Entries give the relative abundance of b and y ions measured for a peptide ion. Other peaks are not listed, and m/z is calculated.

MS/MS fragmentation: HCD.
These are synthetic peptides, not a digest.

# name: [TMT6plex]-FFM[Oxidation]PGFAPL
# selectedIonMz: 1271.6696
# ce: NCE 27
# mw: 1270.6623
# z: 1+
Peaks
1) 229.155: 4.0 (y2)
2) 300.192: 1.0 (y3)
3) 377.239: 11.0 (b1)
4) 524.307: 21.0 (b2)
5) 601.334: 27.0 (y6)
6) 671.342: 73.0 (b3)
7) 748.370: 4.0 (y7)
8) 768.395: 2.0 (b4)
9) 825.417: 8.0 (b5)
10) 895.438: 1.0 (y8)
11) 972.485: 45.0 (b6)
12) 1043.522: 100.0 (b7)
13) 1140.575: 1.0 (b8)

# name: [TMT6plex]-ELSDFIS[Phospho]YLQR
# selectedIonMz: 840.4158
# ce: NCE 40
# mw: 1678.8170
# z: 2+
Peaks
1) 175.119: 60.0 (y1)
2) 303.178: 14.0 (y2)
3) 359.213: 64.0 (b1)
4) 416.262: 9.0 (y3)
5) 472.297: 29.0 (b2)
6) 559.329: 11.0 (b3)
7) 579.325: 11.0 (y4)
8) 674.356: 100.0 (b4)
9) 821.424: 39.0 (b5)
10) 934.508: 9.0 (b6)

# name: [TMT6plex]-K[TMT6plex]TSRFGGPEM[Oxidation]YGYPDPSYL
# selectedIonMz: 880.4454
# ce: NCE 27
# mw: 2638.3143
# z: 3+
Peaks
1) 132.102: 2.0 (y1)
2) 295.165: 39.0 (y2)
3) 382.197: 3.0 (y3)
4) 466.308: 2.0 (b4^2+)
5) 479.250: 57.0 (y4)
6) 568.353: 2.0 (b6^2+)
7) 587.428: 2.0 (b1)
8) 594.277: 2.0 (y5)
9) 596.864: 2.0 (b7^2+)
10) 691.330: 30.0 (y6)
11) 709.911: 9.0 (b9^2+)
12) 783.429: 10.0 (b10^2+)
13) 854.393: 3.0 (y7)
14) 864.961: 9.0 (b11^2+)
15) 893.472: 24.0 (b12^2+)
16) 975.003: 100.0 (b13^2+)
17) 1023.530: 1.0 (b14^2+)
18) 1081.043: 81.0 (b15^2+)
19) 1129.569: 1.0 (b16^2+)
20) 1173.085: 26.0 (b17^2+)
21) 1254.617: 2.0 (b18^2+)

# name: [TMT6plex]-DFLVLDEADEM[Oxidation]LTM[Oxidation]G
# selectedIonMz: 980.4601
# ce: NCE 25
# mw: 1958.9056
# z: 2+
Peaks
1) 223.075: 63.0 (y2)
2) 324.122: 100.0 (y3)
3) 437.206: 26.0 (y4)
4) 492.266: 7.0 (b2)
5) 584.242: 13.0 (y5)
6) 605.350: 29.0 (b3)
7) 704.418: 72.0 (b4)
8) 713.284: 4.0 (y6)
9) 817.502: 54.0 (b5)
10) 899.349: 6.0 (y8)
11) 932.529: 43.0 (b6)
12) 1061.572: 42.0 (b7)
13) 1132.609: 47.0 (b8)
14) 1247.636: 44.0 (b9)
15) 1256.502: 6.0 (y11)
16) 1376.678: 56.0 (b10)
17) 1523.714: 38.0 (b11)
18) 1636.798: 32.0 (b12)
19) 1737.845: 9.0 (b13)

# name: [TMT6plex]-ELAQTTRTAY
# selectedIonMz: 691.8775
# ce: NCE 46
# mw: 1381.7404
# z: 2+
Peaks
1) 182.081: 20.0 (y1)
2) 253.118: 6.0 (y2)
3) 306.161: 3.0 (y5^2+)
4) 359.213: 100.0 (b1)
5) 472.297: 86.0 (b2)
6) 510.267: 6.0 (y4)
7) 543.334: 94.0 (b3)
8) 611.315: 6.0 (y5)
9) 671.393: 54.0 (b4)
10) 712.362: 5.0 (y6)
11) 772.440: 14.0 (b5)
12) 840.421: 4.0 (y7)
13) 873.488: 7.0 (b6)
14) 911.458: 8.0 (y8)
15) 1024.542: 6.0 (y9)

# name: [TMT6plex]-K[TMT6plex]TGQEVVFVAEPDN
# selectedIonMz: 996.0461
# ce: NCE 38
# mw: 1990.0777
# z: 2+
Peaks
1) 133.061: 4.0 (y1)
2) 248.088: 16.0 (y2)
3) 345.140: 45.0 (y3)
4) 600.871: 100.0 (b7^2+)
5) 674.405: 47.0 (b8^2+)
6) 688.476: 2.0 (b2)
7) 723.940: 10.0 (b9^2+)
8) 745.497: 2.0 (b3)
9) 759.458: 3.0 (b10^2+)
10) 873.556: 3.0 (b4)
11) 1002.598: 12.0 (b5)
12) 1101.667: 11.0 (b6)
13) 1200.735: 9.0 (b7)
14) 1347.804: 5.0 (b8)
15) 1446.872: 2.0 (b9)
16) 1517.909: 2.0 (b10)

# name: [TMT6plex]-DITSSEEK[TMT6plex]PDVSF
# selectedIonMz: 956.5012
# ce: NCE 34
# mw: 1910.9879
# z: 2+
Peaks
1) 253.118: 1.0 (y2)
2) 345.197: 48.0 (b1)
3) 458.281: 19.0 (b2)
4) 559.329: 12.0 (b3)
5) 564.266: 5.0 (y5)
6) 646.361: 7.0 (b4)
7) 674.872: 34.0 (b8^2+)
8) 723.398: 2.0 (b9^2+)
9) 733.393: 5.0 (b5)
10) 780.911: 100.0 (b10^2+)
11) 830.446: 13.0 (b11^2+)
12) 862.436: 9.0 (b6)
13) 873.962: 8.0 (b12^2+)
14) 921.524: 7.0 (y6)
15) 991.478: 13.0 (b7)
16) 1050.567: 3.0 (y7)
17) 1179.609: 1.0 (y8)
18) 1266.641: 2.0 (y9)
19) 1348.736: 2.0 (b8)
20) 1353.674: 3.0 (y10)
21) 1454.721: 4.0 (y11)
22) 1567.805: 2.0 (y12)